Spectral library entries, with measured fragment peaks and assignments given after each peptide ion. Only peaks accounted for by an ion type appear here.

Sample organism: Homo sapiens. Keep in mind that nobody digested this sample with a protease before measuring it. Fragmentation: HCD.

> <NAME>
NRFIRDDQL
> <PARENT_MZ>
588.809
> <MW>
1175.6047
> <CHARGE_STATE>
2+
m/z	I	Ion
459.233	999	b7^2
401.721	302	b6^2
906.469	295	y7
900.433	251	b7-17
254.125	250	b2-17
580.298	234	p-17^2
531.304	174	b4
450.721	150	b7-17^2
785.406	135	b6-17
243.135	122	y2-17
759.396	102	y6
523.265	101	b8^2
271.151	101	b2
670.378	97	b5-17
132.102	93	y1
101.071	91	immonium Q
646.311	82	y5
418.223	79	b3
503.310	73	a4
120.081	71	immonium F
344.206	61	b5^2
393.206	55	b6-17^2
401.191	51	b3-17
917.463	47	b7
112.087	43	immonium R-17
1045.542	41	y8-17
629.291	37	y5-17
242.150	35	y2-18
Est. probability: 99%

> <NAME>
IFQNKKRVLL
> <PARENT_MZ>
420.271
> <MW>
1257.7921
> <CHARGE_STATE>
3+
m/z	I	Ion
120.081	999	immonium F
573.362	426	y9^2
870.588	376	y7
628.452	321	y5
491.317	313	y8-17^2
276.135	222	internal FQ
756.553	161	y6
435.800	115	y7^2
233.165	112	a2
499.831	109	y8^2
243.145	85	b2-18
564.854	80	y9-17^2
555.847	79	b9-17^2
507.822	75	b8^2
500.358	73	y4
243.107	72	internal QN
998.644	54	y8
132.102	46	y1
Est. probability: 99%